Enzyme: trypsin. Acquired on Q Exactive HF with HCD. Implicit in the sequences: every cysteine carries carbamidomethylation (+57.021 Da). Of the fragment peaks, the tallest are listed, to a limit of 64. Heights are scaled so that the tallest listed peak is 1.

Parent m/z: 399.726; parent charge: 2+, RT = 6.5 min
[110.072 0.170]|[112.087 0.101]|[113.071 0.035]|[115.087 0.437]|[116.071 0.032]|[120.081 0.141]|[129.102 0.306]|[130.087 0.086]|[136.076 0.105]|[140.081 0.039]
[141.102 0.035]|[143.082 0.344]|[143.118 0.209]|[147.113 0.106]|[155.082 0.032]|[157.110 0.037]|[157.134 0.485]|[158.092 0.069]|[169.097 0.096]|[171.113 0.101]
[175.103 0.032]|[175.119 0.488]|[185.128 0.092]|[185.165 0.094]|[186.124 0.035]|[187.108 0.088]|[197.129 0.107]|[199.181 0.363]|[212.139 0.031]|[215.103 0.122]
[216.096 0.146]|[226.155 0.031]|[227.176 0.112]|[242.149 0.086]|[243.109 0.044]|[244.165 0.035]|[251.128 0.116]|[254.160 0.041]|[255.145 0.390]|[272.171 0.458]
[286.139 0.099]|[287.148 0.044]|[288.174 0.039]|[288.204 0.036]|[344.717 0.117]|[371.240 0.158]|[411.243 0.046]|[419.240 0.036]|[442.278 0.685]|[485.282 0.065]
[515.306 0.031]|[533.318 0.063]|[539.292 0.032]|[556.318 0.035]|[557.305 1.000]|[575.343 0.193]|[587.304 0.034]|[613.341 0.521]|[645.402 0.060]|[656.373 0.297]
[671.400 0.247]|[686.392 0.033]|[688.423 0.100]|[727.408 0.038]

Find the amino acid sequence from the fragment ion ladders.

Precursor m/z = 399.726, charge = 2+, neutral mass = 797.437 Da.

Starting from water plus a proton (19.018), the y series reads from the C-terminus:
y1 175.119: +156.101 = R
y2 272.171: +97.052 = P
y3 371.240: +99.069 = V
y4 442.278: +71.038 = A
y5 557.305: +115.027 = D
y6 656.373: +99.068 = V
y7 727.408: +71.035 = A
The gap from the last y ion to the whole peptide (MH+) is 71.04, which corresponds to A

From the N-terminus, the b series, with one proton (1.007) as its origin:
b2 143.082: +142.075 = a gap consistent with A + A
b3 242.149: +99.067 = V

The match is the peptide AAVDAVPR. Its calculated mass is 797.440 Da.

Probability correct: 99%
Annotation:
557.305,y5
442.278,y4
175.119,y1
272.171,y2
115.087,a2
255.145,y2-17
143.082,b2
656.373,y6
143.118,AV-28 internal
371.240,y3
215.103,VD internal
197.129,VP internal
112.087,immonium R-17
171.113,AV internal
286.139,AVD internal
187.108,VD-28 internal
242.149,b3
158.092,y1-17
254.160,y2-18
727.408,y7
157.110,y1-18
539.292,y5-18